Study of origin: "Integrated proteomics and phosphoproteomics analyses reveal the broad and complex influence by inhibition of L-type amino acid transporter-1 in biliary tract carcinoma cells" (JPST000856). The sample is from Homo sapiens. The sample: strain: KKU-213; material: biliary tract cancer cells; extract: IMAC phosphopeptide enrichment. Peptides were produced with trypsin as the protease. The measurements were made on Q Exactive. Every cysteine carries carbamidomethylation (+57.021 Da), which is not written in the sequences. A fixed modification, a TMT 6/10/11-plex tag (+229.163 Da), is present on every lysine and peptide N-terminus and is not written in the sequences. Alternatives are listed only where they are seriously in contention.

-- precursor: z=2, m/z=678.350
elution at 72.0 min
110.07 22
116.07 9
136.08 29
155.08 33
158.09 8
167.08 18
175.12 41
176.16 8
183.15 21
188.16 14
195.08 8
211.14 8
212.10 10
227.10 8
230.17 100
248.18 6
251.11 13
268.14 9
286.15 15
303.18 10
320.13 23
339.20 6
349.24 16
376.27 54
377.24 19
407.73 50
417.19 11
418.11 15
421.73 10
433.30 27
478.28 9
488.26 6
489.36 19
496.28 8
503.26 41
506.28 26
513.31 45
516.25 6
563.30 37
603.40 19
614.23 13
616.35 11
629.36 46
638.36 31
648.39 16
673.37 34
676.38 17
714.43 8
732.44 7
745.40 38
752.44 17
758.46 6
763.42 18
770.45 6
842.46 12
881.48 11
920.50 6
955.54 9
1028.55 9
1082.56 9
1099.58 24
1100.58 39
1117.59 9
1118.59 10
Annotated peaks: 175.12 [y1]; 303.18 [y2]; 513.31 [y4]; 377.24 [b1]; 506.28 [b2]; 563.30 [b3]; 676.38 [b4]; 158.09 [y1-NH3]; 286.15 [y2-NH3]; 496.28 [y4-NH3]; 752.44 [y7-H3PO4]; 881.48 [y8-H3PO4]; 745.40 [b5-H3PO4]; 842.46 [b6-H3PO4]; 955.54 [b7-H3PO4]; 349.24 [a1]; 478.28 [a2]; 648.39 [a4]; 629.36 [precursor-H3PO4^2]; 339.20 [PLQ internal]; 230.17 [whole tag]
Suggested sequence: FEGLS(ph)PLQR
Probability correct: 99%
PTMs: phosphorylation on S5; Elemental formula: C55[13C]4H96N14[15N]O19P; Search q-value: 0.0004; Source protein: BolA-like protein 1 (BOLA1, Q9Y3E2); Observed mass: 1354.685 Da; Stretches of unproven order: P6-L7